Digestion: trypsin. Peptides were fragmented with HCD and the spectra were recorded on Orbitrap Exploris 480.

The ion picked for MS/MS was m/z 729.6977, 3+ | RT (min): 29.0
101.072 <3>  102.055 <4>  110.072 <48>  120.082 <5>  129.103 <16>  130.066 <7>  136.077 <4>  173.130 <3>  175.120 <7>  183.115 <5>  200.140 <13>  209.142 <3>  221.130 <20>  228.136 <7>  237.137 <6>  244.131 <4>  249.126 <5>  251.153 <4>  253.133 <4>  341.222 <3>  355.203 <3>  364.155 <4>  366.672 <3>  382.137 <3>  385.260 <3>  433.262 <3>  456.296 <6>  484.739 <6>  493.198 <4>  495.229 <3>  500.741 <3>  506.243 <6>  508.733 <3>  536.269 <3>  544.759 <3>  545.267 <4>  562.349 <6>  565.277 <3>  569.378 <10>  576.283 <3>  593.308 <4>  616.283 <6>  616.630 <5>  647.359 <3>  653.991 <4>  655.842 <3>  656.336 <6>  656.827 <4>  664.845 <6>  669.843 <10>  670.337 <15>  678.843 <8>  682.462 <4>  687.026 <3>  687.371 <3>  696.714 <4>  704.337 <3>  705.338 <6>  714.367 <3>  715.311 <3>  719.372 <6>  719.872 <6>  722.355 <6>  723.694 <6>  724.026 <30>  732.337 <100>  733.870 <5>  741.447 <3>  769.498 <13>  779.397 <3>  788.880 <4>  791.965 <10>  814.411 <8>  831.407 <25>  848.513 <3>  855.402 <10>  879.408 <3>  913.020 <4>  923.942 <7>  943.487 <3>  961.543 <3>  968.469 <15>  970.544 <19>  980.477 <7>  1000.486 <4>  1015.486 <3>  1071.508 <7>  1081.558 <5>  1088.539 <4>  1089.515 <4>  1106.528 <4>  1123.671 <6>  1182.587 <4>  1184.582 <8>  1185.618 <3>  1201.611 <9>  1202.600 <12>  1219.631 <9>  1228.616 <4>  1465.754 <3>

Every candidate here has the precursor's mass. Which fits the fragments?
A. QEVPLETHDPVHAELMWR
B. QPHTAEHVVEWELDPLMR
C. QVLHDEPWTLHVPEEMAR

Best fit: C
For the b and y ions, the match counts are 1 for A, 1 for B and 20 for C.

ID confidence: very strong
Peak labels:
| m/z | ion |
|---|---|
| 175.120 | y1 |
| 506.243 | y4 |
| 732.337 | y6 |
| 366.672 | y6 2+ |
| 831.407 | y7 |
| 968.469 | y8 |
| 484.739 | y8 2+ |
| 1081.558 | y9 |
| 1182.587 | y10 |
| 1465.754 | y12 |
| 855.402 | y14 2+ |
| 923.942 | y15 2+ |
| 980.477 | y16 2+ |
| 653.991 | y16 3+ |
| 228.136 | b2 |
| 341.222 | b3 |
| 593.308 | b5 |
| 722.355 | b6 |
| 1106.528 | b9 |
| 1219.631 | b10 |
| 678.843 | b11 2+ |
| 715.311 | y6-NH3 |
| 788.880 | y13-H2O 2+ |
| 576.283 | b5-NH3 |
| 704.337 | b6-H2O |
| 705.338 | b6-NH3 |
| 1088.539 | b9-H2O |
| 1089.515 | b9-NH3 |
| 544.759 | b9-H2O 2+ |
| 545.267 | b9-NH3 2+ |
| 1201.611 | b10-H2O |
| 1202.600 | b10-NH3 |
| 669.843 | b11-H2O 2+ |
| 670.337 | b11-NH3 2+ |
| 719.372 | b12-H2O 2+ |
| 719.872 | b12-NH3 2+ |
| 101.072 | a1 |
| 200.140 | a2 |
| 723.694 | prec-H2O 3+ |
| 724.026 | prec-NH3 3+ |
| 209.142 | int. HV-CO |
| 237.137 | int. HV |
| 251.153 | int. LH |
| 382.137 | int. HDE |
| 102.055 | Imm-E |
| 110.072 | Imm-H |